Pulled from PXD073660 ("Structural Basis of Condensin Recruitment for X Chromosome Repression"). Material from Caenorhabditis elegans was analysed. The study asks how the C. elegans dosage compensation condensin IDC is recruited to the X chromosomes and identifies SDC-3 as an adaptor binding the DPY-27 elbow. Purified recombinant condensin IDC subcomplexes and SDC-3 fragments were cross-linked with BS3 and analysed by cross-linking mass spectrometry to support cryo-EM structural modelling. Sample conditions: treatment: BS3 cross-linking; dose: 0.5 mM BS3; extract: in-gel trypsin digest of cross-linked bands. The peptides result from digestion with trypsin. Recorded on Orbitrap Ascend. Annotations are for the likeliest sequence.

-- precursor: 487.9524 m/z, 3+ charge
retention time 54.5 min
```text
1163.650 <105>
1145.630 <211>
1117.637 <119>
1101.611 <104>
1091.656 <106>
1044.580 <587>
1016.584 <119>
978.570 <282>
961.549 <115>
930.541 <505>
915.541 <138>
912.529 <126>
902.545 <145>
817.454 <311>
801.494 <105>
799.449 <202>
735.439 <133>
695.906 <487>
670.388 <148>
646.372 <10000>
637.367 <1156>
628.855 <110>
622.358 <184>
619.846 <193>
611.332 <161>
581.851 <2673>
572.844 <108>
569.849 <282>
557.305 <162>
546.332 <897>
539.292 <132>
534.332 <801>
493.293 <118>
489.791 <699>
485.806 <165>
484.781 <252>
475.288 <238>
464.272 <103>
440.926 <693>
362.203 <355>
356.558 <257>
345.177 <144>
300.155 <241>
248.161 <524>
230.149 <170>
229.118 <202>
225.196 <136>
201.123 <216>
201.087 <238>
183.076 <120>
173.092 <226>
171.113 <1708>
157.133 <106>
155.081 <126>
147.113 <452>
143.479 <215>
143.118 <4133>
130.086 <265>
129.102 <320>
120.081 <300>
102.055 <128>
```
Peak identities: 102.055 [immonium E], 120.081 [immonium F], 129.102 [y1-18], 130.086 [y1-17], 143.118 [a2], 147.113 [y1], 171.113 [b2], 173.092 [y3-17^2], 183.076 [int EA-18], 201.087 [int EA], 201.123 [int IS], 229.118 [int VE], 230.149 [y2-18], 248.161 [y2], 300.155 [b3], 345.177 [y3-17], 362.203 [y3], 464.272 [y12^3], 475.288 [y4], 489.791 [y8^2], 546.332 [y9^2], 572.844 [y10-18^2], 581.851 [y10^2], 622.358 [y5], 637.367 [y11-18^2], 646.372 [y11^2], 695.906 [y12^2], 735.439 [y6], 961.549 [y8-17], 978.570 [y8], 1091.656 [y9]
Putative peptide: AVEAISRLFLNTK
Match probability: 0.99
Modifications: none | Monoisotopic mass: 1460.8351 Da | Cleavages seen: 11 of 12 | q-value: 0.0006 | Taxon: Caenorhabditis elegans | Observed mass: 1460.835 Da | Order not fixed by the main ion series: S6-R7